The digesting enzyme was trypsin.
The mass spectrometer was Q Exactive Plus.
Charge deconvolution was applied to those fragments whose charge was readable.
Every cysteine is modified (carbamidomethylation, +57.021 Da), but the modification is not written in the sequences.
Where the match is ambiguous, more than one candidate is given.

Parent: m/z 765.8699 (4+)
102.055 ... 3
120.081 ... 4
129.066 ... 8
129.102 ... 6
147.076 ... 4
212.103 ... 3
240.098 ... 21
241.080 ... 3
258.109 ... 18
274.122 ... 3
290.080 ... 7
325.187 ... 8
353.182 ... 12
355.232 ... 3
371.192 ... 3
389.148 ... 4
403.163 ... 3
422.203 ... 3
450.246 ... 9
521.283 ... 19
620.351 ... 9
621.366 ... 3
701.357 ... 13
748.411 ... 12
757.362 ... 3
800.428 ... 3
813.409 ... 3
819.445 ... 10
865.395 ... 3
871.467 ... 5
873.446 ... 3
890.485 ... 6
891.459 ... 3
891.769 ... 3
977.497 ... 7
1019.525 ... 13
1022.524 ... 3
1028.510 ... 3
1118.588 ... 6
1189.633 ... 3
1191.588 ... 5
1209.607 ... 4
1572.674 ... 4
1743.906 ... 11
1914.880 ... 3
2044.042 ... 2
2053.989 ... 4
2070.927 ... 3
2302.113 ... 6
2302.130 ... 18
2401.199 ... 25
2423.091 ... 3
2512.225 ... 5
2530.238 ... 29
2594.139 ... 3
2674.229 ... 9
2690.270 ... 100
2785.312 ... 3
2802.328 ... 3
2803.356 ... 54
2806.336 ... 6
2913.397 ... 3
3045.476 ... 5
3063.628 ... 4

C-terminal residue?
Residue: arginine (R).

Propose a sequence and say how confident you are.
EQICEVEEGDKPDVDKAVEAAQVAFQR
Estimated probability: 99%

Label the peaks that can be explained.
mz,ion
102.055,a1
120.081,Imm-F
240.098,b2-H2O
241.080,b2-NH3
258.109,b2
274.122,internal-IC
290.080,internal-CE
353.182,b3-H2O
371.192,b3
389.148,internal-CEV
403.163,internal-ICE
450.246,y3
521.283,y4
620.351,y5
748.411,y6
819.445,y7
890.485,y8
1019.525,y9
1022.524,y19++
1118.588,y10
1189.633,y11
1743.906,y16
2044.042,y19
2302.130,y21
2401.199,y22
2423.091,b22-H2O
2512.225,y23-H2O
2530.238,y23
2690.270,y24
2803.356,y25
2913.397,y26-H2O

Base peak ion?
You are looking at y24 at m/z 2690.270, which corresponds to the last 24 residues (CEVEEGDKPDVDKAVEAAQVAFQR), charge 1+.